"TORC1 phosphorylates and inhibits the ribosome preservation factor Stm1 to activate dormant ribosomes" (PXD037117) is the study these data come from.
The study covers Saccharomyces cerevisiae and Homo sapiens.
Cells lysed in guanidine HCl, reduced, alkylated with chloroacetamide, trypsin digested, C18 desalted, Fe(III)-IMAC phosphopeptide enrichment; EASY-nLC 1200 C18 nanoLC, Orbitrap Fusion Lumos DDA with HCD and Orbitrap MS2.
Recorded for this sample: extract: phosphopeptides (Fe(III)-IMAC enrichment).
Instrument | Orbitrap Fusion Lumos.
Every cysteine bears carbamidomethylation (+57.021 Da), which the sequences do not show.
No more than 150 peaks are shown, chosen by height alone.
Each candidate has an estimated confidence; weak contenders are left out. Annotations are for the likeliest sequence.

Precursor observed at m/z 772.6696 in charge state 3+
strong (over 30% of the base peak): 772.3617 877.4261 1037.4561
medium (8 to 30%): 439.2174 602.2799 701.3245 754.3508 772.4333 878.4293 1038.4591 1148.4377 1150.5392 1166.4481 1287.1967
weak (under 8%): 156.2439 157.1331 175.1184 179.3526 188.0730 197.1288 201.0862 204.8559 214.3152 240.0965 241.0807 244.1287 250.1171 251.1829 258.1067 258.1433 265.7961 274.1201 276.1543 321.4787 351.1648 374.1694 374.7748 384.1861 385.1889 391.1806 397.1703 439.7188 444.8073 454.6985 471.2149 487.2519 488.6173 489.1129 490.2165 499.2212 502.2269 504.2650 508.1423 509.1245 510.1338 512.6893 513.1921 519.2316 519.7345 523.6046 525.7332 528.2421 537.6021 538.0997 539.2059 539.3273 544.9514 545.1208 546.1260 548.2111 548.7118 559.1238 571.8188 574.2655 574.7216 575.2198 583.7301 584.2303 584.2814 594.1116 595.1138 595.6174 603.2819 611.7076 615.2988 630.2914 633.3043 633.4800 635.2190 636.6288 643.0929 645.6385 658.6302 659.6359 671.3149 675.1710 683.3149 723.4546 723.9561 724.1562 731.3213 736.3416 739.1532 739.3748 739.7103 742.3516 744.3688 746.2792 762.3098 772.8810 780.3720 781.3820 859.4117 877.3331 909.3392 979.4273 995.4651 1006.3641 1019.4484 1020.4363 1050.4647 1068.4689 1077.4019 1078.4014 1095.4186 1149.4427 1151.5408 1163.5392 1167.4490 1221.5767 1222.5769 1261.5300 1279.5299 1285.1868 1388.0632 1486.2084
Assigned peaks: 276.15 y2 +EK, 391.18 y3 +D, 504.27 y4 +L, 633.30 y5 +E, 780.37 y6 +F, 877.43 y7 +P, 439.22 y7++, 1037.46 y8 +C, 519.23 y8++, 1150.54 y9 +L, 1221.58 y10 +A, 258.11 b2 +EQ, 512.69 b8++, 1095.42 b9 +A, 548.21 b9++, 1166.45 b10 +A, 583.73 b10++, 1279.53 b11 +L, 258.14 y2-H2O, 615.30 y5-H2O, 859.41 y7-H2O, 1019.45 y8-H2O, 1020.44 y8-NH3, 602.28 y10-H2O++, 240.10 b2-H2O, 241.08 b2-NH3, 746.28 b6-H2O, 877.33 b7-H2O, 1006.36 b8-H2O, 1077.40 b9-H2O, 499.22 b9-H3PO4++, 539.21 b9-H2O++, 1068.47 b10-H3PO4, 1148.44 b10-H2O, 574.72 b10-H2O++, 575.22 b10-NH3++, 1261.53 b11-H2O, 201.09 int(EA), 274.12 int(LC), 374.17 int(PFE), 487.25 int(PFEL), 671.31 int(PNKMEA), 731.32 int(PFELDE), 439.72 y7++ isotope, 513.19 b8++ isotope, 519.73 y8++ isotope, 548.71 b9++ isotope, 584.23 b10++ isotope, 781.38 y6 isotope, 878.43 y7 isotope, 1038.46 y8 isotope, 1078.40 b9-H2O isotope, 1149.44 b10-H2O isotope, 1151.54 y9 isotope, 1167.45 b10 isotope, 1222.58 y10 isotope
Ranking: {"EQS[Phospho]PNKMEAALCPFELDEK": "99%"}
PTMs: phosphorylation on S3; Formula: C95H151N24O37PS2; Monoisotopic mass: 2314.9851 Da; Intensity explained: 59%; Bonds covered: 11 of 18; Stretches of unproven order: E1-Q2, S3-E8, E18-K19